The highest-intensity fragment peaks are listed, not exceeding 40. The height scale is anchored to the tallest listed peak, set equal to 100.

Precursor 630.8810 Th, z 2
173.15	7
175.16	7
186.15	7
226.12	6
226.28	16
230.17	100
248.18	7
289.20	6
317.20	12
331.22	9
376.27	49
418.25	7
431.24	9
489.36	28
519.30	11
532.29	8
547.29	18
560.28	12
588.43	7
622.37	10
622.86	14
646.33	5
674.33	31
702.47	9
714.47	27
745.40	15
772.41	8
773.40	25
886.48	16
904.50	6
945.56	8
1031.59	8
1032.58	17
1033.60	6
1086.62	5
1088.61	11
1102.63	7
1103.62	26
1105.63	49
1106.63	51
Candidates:
1) (tmt)-TSEPQLK(tmt) (confident, 98%)
Mods: a TMT 6/10/11-plex tag on the N-terminus and a TMT 6/10/11-plex tag on K7; Intensity explained: 39%; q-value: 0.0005
Annotation: 230.17 whole tag; 331.22 b1; 376.27 y1; 418.25 b2; 489.36 y2; 519.30 a3; 547.29 b3; 622.37 parent-NH3²⁺; 714.47 y4; 772.41 b5

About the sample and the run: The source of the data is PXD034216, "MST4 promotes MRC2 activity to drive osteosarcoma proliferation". Source species: Homo sapiens. Conditions of this sample: strain: SaOS-2; material: osteosarcoma cells; tmt mix: MST4 overexpression and empty vector control, three replicates each. Protease: trypsin. The measurements used Orbitrap Fusion as the mass spectrometer and HCD for fragmentation.